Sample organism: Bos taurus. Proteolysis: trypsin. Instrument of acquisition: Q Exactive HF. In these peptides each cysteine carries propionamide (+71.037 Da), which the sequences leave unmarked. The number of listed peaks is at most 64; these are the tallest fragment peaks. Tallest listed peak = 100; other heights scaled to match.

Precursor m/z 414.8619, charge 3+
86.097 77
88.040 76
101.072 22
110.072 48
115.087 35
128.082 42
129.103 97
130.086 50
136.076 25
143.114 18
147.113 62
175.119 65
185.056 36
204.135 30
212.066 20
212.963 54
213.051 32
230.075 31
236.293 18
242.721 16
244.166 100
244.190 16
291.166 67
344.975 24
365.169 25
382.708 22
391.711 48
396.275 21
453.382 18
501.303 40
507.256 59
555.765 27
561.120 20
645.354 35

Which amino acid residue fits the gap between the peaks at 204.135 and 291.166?
Observed 87.031, residue mass 87.032, matched to serine (S).

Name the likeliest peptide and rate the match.
DNSGSHGSPISGK
Reliability: confident, 99%

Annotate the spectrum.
{"129.103": "y1-H2O", "86.097": "Imm-L/I", "88.040": "a1", "291.166": "y3", "147.113": "y1", "507.256": "y11^2", "130.086": "y1-NH3", "110.072": "Imm-H", "391.711": "y8^2", "501.303": "y5", "645.354": "y7", "213.051": "b2-NH3", "230.075": "b2", "204.135": "y2", "555.765": "y12-NH3^2", "382.708": "y8-H2O^2", "212.066": "b2-H2O"}